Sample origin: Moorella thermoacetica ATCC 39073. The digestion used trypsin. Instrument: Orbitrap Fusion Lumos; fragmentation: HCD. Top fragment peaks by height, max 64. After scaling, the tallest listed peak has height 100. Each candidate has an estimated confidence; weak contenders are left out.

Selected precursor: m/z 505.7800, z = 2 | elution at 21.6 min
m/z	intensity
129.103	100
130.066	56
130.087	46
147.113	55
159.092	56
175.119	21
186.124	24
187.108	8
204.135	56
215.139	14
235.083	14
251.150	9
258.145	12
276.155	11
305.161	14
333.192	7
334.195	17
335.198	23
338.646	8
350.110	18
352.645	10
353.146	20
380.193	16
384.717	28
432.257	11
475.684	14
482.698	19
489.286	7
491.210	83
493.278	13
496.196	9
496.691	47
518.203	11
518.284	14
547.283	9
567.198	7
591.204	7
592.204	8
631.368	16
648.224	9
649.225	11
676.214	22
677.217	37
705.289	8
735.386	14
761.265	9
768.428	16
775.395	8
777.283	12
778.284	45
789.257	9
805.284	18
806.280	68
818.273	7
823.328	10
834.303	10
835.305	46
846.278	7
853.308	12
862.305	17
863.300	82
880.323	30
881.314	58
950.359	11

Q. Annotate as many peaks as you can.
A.
y1 +K 147.113
y2 +E 276.155
y4 +LE 518.284
y5 +L 631.368
y6 +H 768.428
y6 2+ 384.717
b3 +LEH 380.193
b4 +L 493.278
y1-H2O 129.103
y1-NH3 130.087
y2-H2O 258.145
a2 215.139

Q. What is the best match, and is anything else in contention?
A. LEHLLEEK, confident, 99%